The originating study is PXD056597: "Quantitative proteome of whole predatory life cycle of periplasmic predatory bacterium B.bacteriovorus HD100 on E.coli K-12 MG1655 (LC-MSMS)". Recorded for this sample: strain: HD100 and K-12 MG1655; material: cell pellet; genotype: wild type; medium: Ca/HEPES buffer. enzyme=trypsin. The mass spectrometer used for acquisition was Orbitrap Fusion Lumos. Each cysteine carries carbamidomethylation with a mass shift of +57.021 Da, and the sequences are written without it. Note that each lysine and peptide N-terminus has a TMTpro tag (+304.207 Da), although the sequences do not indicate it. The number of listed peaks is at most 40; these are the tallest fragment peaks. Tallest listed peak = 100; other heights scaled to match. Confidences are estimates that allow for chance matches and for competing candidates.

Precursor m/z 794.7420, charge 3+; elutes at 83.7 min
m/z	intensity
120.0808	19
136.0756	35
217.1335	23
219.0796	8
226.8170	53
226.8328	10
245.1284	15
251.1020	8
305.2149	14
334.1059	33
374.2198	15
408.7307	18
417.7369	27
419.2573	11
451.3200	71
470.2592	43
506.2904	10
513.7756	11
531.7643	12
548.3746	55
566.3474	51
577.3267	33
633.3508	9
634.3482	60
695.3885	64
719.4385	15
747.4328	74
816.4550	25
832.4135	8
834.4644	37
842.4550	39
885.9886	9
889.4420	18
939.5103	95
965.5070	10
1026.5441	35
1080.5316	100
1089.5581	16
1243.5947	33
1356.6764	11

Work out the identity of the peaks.
451.32 is y1, 566.35 is y2, 695.39 is y3, 842.46 is y4, 939.51 is y5, 470.26 is y5²⁺, 1026.54 is y6, 513.78 is y6²⁺, 419.26 is b1, 506.29 is b2, 577.33 is b3, 634.35 is b4, 747.43 is b5, 834.46 is b6, 965.51 is b7, 1080.53 is b8, 1243.59 is b9, 1356.68 is b10, 816.46 is b6-H2O, 719.44 is a5, 217.13 is internal-PF-CO, 219.08 is internal-SM, 245.13 is internal-PF, 334.11 is internal-SMD, 120.08 is F immonium, 136.08 is Y immonium, 305.21 is tag ion

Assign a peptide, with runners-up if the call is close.
NSAGLSMDYLSPFEDK
Confidence in the match: firm
Alternative assignments: -

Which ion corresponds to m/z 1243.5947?
m/z 1243.5947 is assigned as b9, that is, the first 9 residues (NSAGLSMDY), charge 1+.

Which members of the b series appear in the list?
b1, b2, b3, b4, b5, b6, b7, b8, b9 and b10.

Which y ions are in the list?
y1, y2, y3, y4, y5 and y6.